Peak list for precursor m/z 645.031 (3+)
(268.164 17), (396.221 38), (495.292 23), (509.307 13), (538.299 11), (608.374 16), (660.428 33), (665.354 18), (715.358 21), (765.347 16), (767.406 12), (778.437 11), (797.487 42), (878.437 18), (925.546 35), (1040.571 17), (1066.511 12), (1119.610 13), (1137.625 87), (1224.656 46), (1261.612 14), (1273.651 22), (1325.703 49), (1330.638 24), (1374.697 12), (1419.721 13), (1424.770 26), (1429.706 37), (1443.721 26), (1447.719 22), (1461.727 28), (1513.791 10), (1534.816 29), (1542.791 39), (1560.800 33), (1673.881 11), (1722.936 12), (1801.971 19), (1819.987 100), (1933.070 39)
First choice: LPGLQVTSPDGAHTSVIIK
P(correct): 0.99
PTMs: none | Formula: C86H145N23O27 | Calculated mass: 1932.0680 Da | Bonds covered: 15 of 18 | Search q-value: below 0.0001 | Neutral mass: 1932.071 Da
Peak annotations: b3 (268.164); internal PGLQ (396.221); internal PGLQV (495.292); b5 (509.307); b6 (608.374); y6 (660.428); b8-18 (778.437); y7 (797.487); y9 (925.546); y10 (1040.571); y11-18 (1119.610); y11 (1137.625); y12 (1224.656); b13 (1273.651); y13 (1325.703); b14 (1374.697); y14 (1424.770); b15-18 (1443.721); b15 (1461.727); y15-18 (1534.816); b16-18 (1542.791); b16 (1560.800); b17 (1673.881); y17 (1722.936); y18-18 (1801.971); y18 (1819.987); precursor (1933.070)

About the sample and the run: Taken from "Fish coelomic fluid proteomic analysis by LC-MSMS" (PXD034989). enzyme=trypsin. Mass spectrometer used: timsTOF Pro.